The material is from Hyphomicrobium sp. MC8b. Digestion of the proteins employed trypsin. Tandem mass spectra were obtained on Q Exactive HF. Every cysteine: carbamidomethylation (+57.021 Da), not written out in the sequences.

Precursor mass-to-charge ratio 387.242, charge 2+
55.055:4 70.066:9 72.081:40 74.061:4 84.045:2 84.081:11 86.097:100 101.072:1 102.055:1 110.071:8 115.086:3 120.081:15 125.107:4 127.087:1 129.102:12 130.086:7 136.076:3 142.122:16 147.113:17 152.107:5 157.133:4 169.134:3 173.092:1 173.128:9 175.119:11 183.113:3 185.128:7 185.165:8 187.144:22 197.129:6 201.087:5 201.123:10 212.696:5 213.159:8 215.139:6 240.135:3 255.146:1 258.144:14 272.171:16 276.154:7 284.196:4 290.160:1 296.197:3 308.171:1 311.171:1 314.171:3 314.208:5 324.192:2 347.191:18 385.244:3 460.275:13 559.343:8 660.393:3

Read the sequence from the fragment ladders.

The precursor at m/z 387.242 with charge 2+ has a neutral mass of 772.469 Da.

Stepping through the y ions from the C-terminus, beginning from water plus a proton (19.018):
y1 147.113: +128.095 = K
y2 276.154: +129.041 = E
y3 347.191: +71.037 = A
y4 460.275: +113.084 = L/I
y5 559.343: +99.068 = V
y6 660.393: +101.050 = T
Step from the final y ion to the whole peptide (MH+): 113.08 = L/I

We read the b series from the N-terminus, starting from a proton (1.007):
b2 215.139: +214.132 = a gap consistent with L/I + T
b3 314.208: +99.069 = V

Match = LTVLAEK, mass (calc.) = 772.469 Da. These steps cannot tell L from I.

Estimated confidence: near certain
Ions assigned:
* 147.113 = y1
* 276.154 = y2
* 347.191 = y3
* 460.275 = y4
* 559.343 = y5
* 660.393 = y6
* 215.139 = b2
* 314.208 = b3
* 129.102 = y1-H2O
* 130.086 = y1-NH3
* 258.144 = y2-H2O
* 197.129 = b2-H2O
* 296.197 = b3-H2O
* 187.144 = a2
* 157.133 = internal LA-CO
* 173.092 = internal AE-CO
* 173.128 = internal TV-CO
* 183.113 = internal TV-H2O
* 185.128 = internal LA
* 185.165 = internal VL-CO
* 201.087 = internal AE
* 201.123 = internal TV
* 213.159 = internal VL
* 284.196 = internal VLA
* 314.171 = internal LAE
* 385.244 = internal TVLA
* 72.081 = immonium V
* 74.061 = immonium T
* 84.045 = immonium E-H2O
* 84.081 = immonium K-NH3
* 86.097 = immonium L/I
* 102.055 = immonium E